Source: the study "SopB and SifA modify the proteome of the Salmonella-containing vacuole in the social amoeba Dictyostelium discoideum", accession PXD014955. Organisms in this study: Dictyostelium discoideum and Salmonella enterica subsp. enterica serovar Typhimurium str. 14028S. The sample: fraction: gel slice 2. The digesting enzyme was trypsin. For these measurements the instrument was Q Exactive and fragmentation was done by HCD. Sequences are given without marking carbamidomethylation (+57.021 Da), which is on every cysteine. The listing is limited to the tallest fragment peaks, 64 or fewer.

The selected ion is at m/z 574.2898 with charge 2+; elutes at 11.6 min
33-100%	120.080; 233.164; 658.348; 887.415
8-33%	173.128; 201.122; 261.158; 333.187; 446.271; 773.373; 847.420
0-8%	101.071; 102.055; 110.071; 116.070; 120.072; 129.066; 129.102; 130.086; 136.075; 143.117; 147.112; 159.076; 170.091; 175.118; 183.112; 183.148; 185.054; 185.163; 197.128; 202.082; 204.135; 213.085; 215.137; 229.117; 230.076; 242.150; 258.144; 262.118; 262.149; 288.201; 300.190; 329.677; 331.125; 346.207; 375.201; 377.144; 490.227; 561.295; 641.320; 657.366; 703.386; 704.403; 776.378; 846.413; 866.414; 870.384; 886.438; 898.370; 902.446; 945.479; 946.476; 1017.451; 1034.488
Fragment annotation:
* 120.080 = imm F
* 159.076 = int(AS)
* 175.118 = y1
* 201.122 = int(N[+0.9840]I-CO)
* 202.082 = int(ND-CO)
* 213.085 = int(DP)
* 229.117 = int(N[+0.9840]I)
* 230.076 = int(ND)
* 233.164 = a2
* 261.158 = b2
* 262.118 = int(FN)
* 262.149 = y2
* 329.677 = y6++
* 333.187 = y3
* 375.201 = b3
* 377.144 = int(FND)
* 446.271 = y4
* 490.227 = b4
* 561.295 = y5
* 641.320 = y6-NH3
* 658.348 = y6
* 773.373 = y7
* 870.384 = y8-NH3
* 887.415 = y8
* 1017.451 = y9-NH3
* 1034.488 = y9
Likeliest peptide: LFNDPN[+0.9840]IASR 99%
Monoisotopic mass: 1146.5669 Da | Bond coverage: 9 of 9 | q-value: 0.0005 | Source protein: Myosin-2 heavy chain (mhcA, P08799) | Organism: Dictyostelium discoideum | Neutral mass: 1146.565 Da